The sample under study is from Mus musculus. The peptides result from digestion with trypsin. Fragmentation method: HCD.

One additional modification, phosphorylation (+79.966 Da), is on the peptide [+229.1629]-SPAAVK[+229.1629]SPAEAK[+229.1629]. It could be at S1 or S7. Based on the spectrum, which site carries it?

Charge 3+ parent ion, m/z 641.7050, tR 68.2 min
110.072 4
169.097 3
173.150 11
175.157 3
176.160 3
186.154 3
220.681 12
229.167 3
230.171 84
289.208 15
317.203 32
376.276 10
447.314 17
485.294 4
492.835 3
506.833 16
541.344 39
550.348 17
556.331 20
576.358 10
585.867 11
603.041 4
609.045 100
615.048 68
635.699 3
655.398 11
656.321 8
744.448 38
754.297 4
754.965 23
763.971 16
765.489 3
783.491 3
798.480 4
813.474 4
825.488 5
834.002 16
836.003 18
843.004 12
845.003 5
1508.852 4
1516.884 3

b1 at 317.203, b6 2+ at 506.833 and b4 at 556.331 will fit S7 but will not fit S1. The modified residue is S7: [+229.1629]-SPAAVK[+229.1629]S[+79.9663]PAEAK[+229.1629].

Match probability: 0.99
Labelled peaks: 376.276: y1, 447.314: y2, 576.358: y3, 744.448: y5, 317.203: b1, 485.294: b3, 556.331: b4, 655.398: b5, 506.833: b6 2+, 813.474: y6-H3PO4, 585.867: y7-H3PO4 2+, 754.965: y11-H3PO4 2+, 541.344: b7-H3PO4 2+, 289.208: a1, 609.045: prec-H3PO4 3+, 635.699: prec-H2O 3+, 169.097: int(PA), 230.171: intact tag